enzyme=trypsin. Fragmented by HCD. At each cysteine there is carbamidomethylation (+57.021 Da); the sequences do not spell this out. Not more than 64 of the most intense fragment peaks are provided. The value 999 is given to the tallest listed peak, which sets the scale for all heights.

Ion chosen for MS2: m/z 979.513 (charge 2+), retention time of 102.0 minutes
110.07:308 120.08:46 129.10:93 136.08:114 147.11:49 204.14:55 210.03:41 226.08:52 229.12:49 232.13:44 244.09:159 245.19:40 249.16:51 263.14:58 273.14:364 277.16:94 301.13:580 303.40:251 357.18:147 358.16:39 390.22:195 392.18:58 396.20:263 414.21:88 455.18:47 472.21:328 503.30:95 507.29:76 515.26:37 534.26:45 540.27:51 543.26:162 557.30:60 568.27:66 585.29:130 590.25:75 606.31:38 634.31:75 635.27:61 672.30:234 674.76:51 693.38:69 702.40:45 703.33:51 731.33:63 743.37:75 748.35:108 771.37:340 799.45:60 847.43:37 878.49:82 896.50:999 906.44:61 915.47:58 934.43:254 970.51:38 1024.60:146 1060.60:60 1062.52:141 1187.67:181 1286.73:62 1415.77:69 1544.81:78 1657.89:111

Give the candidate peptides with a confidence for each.
HYLEEVYKPPAQLWGK
Confidence in the match: very high, 99%
Alternative assignments: -

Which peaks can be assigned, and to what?
147.11 y1+, 204.14 y2+, 390.22 y3+, 503.30 y4+, 702.40 y6+, 799.45 y7+, 896.50 y8+, 1024.60 y9+, 1187.67 y10+, 1286.73 y11+, 1415.77 y12+, 1544.81 y13+, 1657.89 y14+, 301.13 b2+, 414.21 b3+, 543.26 b4+, 672.30 b5+, 771.37 b6+, 934.43 b7+, 1062.52 b8+, 129.10 y1-H2O+, 396.20 b3-H2O+, 273.14 a2+, 515.26 a4+, 743.37 a6+, 906.44 a7+, 970.51 precursor-H2O++, 229.12 EV internal, 249.16 YL-CO internal, 263.14 VY internal, 277.16 YL internal, 358.16 EEV internal, 392.18 EVY internal, 507.29 PPAQL internal, 693.38 PPAQLW internal, 110.07 imm(H), 136.08 imm(Y)

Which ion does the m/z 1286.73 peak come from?
Peak m/z 1286.73 -> y11+: the last 11 residues (VYKPPAQLWGK), charge 1+.

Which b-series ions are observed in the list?
b2, b3, b4, b5, b6, b7 and b8.

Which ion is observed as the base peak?
m/z 896.50 is labelled y8+, which refers to the last 8 residues (PPAQLWGK), charge 1+.